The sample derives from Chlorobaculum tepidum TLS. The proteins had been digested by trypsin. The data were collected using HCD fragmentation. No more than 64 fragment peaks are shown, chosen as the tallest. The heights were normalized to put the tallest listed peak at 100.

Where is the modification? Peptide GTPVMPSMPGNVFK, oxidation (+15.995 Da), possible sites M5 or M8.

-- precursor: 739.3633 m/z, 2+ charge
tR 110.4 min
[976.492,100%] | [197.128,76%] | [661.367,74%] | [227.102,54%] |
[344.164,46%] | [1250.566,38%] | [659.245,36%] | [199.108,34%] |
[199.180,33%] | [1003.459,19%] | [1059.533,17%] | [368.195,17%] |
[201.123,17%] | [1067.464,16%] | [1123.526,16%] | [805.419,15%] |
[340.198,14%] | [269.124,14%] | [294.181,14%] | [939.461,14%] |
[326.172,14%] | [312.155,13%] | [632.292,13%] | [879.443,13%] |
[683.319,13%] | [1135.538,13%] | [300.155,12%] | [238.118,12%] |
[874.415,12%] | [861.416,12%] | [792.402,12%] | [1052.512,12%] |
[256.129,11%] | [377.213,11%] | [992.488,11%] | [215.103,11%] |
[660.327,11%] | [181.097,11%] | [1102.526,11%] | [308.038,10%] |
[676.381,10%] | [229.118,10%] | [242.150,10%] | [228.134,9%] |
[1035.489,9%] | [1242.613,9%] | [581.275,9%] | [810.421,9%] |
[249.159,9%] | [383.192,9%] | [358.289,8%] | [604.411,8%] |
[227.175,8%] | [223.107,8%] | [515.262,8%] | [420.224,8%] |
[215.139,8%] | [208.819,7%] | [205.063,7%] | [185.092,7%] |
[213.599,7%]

Answer: M5 (GTPVM[Oxidation]PSMPGNVFK). Compatible with y7 at 792.402, y8 at 879.443 and y9 at 976.492: M5. Not compatible: M8.

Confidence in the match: 99%
What each peak is:
y2 294.181
y6 661.367
y7 792.402
y8 879.443
y9 976.492
y10 1123.526
y12++ 660.327
b3 256.129
y10-CH4SO 1059.533
b3-H2O 238.118
b6-H2O 581.275
b11-H2O 1067.464
a3 228.134
int PGN 269.124
int PVM[Oxidation] 344.164
int PGNV 368.195
int PGNVF 515.262